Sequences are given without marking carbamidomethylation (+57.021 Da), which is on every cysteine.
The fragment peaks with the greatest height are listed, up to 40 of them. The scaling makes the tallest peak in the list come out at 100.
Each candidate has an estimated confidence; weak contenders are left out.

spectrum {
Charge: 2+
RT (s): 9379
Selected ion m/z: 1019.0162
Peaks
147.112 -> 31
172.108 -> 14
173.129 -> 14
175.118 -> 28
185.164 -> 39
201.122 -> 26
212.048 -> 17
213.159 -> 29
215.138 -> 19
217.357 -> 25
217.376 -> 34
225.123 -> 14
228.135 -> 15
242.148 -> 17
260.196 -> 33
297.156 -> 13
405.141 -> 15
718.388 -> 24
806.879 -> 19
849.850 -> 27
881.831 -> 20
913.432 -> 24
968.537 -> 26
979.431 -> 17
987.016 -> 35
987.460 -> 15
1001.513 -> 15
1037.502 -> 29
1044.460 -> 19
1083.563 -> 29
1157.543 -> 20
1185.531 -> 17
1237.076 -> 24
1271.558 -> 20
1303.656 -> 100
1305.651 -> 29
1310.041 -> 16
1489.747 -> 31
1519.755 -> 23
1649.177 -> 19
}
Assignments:
y1 +K: 147.112
y2 +L: 260.196
y6: 718.388
y8 +HL: 968.537
y9 +D: 1083.563
y11 +GY: 1303.656
y13 +SV: 1489.747
b2 +VL: 213.159
a2: 185.164
parent-64^2: 987.016
Assignment: VLSTM[Oxidation]SVGYDHLSLEELK (very high)
Formula: C89H145N21O31S
Share of listed intensity explained: 38%
Bonds covered: 8 of 17
Protein: Glyoxylate reductase/hydroxypyruvate reductase (grhprb, F1QYH7)
Organism: Danio rerio
Precursor neutral mass: 2036.018 Da

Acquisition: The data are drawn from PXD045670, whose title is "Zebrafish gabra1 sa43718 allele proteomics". Derived from Danio rerio. Recorded for this sample: material: whole brain homogenate. Enzyme: trypsin. Which instrument? Q Exactive.